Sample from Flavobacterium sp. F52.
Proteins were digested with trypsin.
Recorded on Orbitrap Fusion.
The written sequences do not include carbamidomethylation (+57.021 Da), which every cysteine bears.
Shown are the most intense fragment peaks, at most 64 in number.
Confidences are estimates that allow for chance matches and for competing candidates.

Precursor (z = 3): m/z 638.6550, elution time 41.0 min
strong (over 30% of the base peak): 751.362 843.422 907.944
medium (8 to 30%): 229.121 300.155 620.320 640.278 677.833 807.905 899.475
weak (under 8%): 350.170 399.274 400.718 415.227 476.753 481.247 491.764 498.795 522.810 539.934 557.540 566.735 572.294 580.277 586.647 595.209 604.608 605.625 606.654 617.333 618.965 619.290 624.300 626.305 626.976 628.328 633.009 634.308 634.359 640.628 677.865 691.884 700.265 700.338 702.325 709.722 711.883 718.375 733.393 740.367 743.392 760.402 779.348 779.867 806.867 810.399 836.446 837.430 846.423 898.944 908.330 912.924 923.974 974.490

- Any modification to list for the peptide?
  None.

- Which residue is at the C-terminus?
  Arginine, symbol R.

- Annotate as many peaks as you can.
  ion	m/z
y13++	843.422
y11++	751.362
y14++	907.944
y12++	807.905
b3	300.155
y9++	620.320
y10++	677.833
b2	229.121
y6-H2O	837.430
y14-H2O++	898.944
y7++	476.753

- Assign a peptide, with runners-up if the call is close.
  VEAIFDMRPYFIEQR
Match confidence: 99%

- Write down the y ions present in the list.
  y7, y9, y10, y11, y12, y13 and y14.

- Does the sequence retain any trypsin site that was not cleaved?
  None were missed.

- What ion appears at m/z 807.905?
  Ion: y12++. m/z: 807.905. Corresponds to the last 12 residues (IFDMRPYFIEQR), charge 2+.

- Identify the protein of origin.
  S-adenosylmethionine synthase (metK, A0AAC9GIJ6, Flavobacterium anhuiense), residues 342 to 356.